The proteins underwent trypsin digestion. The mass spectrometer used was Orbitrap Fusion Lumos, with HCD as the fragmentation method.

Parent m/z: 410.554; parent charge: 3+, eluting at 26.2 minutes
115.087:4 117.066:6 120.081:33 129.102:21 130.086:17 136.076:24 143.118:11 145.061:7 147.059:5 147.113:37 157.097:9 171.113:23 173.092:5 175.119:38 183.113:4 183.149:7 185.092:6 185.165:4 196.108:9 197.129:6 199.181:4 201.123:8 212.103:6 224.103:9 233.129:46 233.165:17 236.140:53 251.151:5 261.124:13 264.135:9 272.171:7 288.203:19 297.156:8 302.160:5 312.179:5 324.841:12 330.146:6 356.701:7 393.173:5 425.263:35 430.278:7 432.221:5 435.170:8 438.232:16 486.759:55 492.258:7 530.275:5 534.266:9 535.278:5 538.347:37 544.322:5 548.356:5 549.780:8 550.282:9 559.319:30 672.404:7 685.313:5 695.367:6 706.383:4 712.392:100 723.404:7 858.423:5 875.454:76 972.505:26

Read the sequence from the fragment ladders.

The uncharged mass of the precursor at m/z 410.554 (3+) is 1228.640 Da.

Reading the y ions from the C-terminus, with water plus a proton (19.018) as the start:
y1 175.119: +156.101 = R
y2 288.203: +113.084 = L/I
y3 425.263: +137.060 = H
y4 538.347: +113.084 = L/I
y 712.392: +174.045 = perhaps S + S
y 875.454: +163.062 = Y
y 972.505: +97.051 = P
Taking the last y ion from MH+ leaves 257.14 = a gap (could be E + K, or R + T, in either order)

These singly charged ions give only part of the sequence: [gap 257.14]PY[gap 174.045]LHLR. L = Leu or Ile.

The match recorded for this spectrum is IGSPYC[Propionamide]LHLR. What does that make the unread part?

IGS accounts for the 257.14 gap (calc. 257.138).
C[Propionamide] accounts for the 174.045 gap (calc. 174.046).
Its calculated mass is 1228.639 Da, and the precursor gives 1228.640.

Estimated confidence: 0.90
Ions assigned:
int(GS-CO) 117.066
imm(Y) 136.076
a2 143.118
int(GS) 145.061
int(SP-CO) 157.097
b2 171.113
y1 175.119
int(SP) 185.092
int(PY-CO) 233.129
int(LH) 251.151
int(PY) 261.124
y2 288.203
y7+++ 324.841
y5++ 356.701
y3 425.263
int(PYC[Propionamide]) 435.170
y6++ 438.232
y7++ 486.759
y8++ 530.275
y4 538.347
y9-H2O++ 549.780
y9-H2O++ isotope 550.282
int(PYC[Propionamide]LH) 685.313
y5-NH3 695.367
y5 712.392
y6-NH3 858.423
y6 875.454
y7 972.505